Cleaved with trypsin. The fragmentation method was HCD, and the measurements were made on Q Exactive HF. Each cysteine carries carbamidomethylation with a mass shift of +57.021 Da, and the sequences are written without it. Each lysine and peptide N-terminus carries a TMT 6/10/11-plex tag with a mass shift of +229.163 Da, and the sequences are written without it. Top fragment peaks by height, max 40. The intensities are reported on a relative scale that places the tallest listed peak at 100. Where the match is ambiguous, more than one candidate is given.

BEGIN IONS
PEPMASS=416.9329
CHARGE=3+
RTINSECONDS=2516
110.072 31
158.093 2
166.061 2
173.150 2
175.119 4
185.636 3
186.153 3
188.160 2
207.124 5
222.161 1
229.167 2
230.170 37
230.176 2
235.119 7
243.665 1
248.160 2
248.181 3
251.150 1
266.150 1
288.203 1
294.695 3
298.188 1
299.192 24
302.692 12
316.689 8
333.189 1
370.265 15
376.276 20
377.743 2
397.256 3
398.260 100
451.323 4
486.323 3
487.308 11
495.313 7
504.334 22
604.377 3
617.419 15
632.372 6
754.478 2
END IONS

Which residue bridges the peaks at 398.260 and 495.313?
The spacing comes out at 97.053. That corresponds to proline (P), residue mass 97.053.

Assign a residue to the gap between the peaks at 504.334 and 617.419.
Peak-to-peak difference 113.085; matches leucine or isoleucine (L/I), residue mass 113.084.

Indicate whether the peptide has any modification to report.
Yes (dehydration on S1).

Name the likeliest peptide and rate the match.
- S[Dehydrated]VPHLQK - 90%

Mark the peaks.
imm H at 110.07; internal PH-CO at 207.12; intact tag at 230.17; internal PH at 235.12; internal HL at 251.15; b1 at 299.19; b4++ at 316.69; a2 at 370.27; y1 at 376.28; y4++ at 377.74; b2 at 398.26; y2-H2O at 486.32; y2-NH3 at 487.31; b3 at 495.31; y2 at 504.33; a4 at 604.38; y3 at 617.42; b4 at 632.37; y4 at 754.48

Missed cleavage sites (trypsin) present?
Missed sites: 0.

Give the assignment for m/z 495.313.
That peak, m/z 495.313, is b3: the first 3 residues (SVP), charge 1+.

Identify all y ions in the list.
y1, y2, y3 and y4.